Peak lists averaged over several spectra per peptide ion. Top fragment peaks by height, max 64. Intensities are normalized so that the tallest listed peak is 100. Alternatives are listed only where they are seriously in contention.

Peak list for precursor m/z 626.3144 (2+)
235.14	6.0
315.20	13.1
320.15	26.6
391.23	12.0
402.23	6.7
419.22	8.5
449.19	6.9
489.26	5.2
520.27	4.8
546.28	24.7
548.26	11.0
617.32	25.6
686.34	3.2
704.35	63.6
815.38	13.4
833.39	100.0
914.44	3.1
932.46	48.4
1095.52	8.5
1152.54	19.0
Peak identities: y3 +PAK = 315.20, y4 +S = 402.23, y5 +S = 489.26, y6 +G = 546.28, y7 +A = 617.32, y8 +S = 704.35, y9 +E = 833.39, y10 +V = 932.46, y11 +Y = 1095.52, y12 +G = 1152.54, b3 +VGY = 320.15, b4 +V = 419.22, b5 +E = 548.26, y8-18 = 686.34, y9-18 = 815.38, y10-18 = 914.44, a4 = 391.23, a5 = 520.27, GYVE internal = 449.19
Plausible peptides: {"VGYVESAGSSPAK": 0.99}
Formula: C54H86N14O20
Monoisotopic mass: 1250.6143 Da
Backbone bonds with an ion: 10 of 12
Residues the ladder does not order: P11-K13

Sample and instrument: Sample species: Zea mays. Fragmentation was done with CID.